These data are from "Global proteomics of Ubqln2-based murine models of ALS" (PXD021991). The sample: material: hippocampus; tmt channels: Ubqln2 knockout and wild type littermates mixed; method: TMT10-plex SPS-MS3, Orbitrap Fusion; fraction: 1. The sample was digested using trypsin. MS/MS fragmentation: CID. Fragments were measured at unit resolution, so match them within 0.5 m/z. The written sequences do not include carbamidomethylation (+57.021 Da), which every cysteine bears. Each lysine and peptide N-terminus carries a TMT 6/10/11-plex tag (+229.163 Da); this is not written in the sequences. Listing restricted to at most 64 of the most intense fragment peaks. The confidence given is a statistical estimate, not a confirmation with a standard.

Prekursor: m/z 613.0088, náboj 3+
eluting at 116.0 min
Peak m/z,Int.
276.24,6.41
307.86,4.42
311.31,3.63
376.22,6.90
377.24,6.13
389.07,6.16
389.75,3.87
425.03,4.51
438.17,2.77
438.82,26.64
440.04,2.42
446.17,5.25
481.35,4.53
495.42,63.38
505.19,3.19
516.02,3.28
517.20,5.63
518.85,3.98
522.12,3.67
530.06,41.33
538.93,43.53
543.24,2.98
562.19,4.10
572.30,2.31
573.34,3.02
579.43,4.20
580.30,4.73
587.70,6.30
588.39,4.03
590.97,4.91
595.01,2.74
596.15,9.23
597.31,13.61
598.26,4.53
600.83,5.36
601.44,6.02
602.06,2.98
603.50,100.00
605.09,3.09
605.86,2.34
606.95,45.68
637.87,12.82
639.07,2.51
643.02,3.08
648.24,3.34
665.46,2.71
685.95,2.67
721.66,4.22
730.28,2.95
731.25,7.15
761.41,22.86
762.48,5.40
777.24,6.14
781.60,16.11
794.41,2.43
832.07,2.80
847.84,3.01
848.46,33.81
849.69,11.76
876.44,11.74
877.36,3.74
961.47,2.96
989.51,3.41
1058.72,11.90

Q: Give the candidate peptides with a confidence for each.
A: {"ITGEM(+15.99)VLSFPAGITR": 0.99}

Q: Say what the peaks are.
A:
276.24 y2
446.17 y4
517.20 y5
761.41 y7
848.46 y8
961.47 y9
481.35 y9(2+)
777.24 b5
876.44 b6
438.82 b6(2+)
989.51 b7
495.42 b7(2+)
538.93 b8(2+)
781.60 b13(2+)
597.31 y6-NH3
530.06 b8-H2O(2+)
603.50 b9-H2O(2+)
596.15 y6-H2O or y11-NH3(2+)
606.95 precursor-H2O(3+)
598.26 y6-NH3 iso1
762.48 y7 iso1
877.36 b6 iso1

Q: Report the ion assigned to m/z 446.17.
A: The peak at m/z 446.17 is assigned to y4, which represents the last 4 residues (GITR), charge 1+.

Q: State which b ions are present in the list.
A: b5, b6, b7, b8 and b13.

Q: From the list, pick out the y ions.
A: y2, y4, y5, y7, y8 and y9.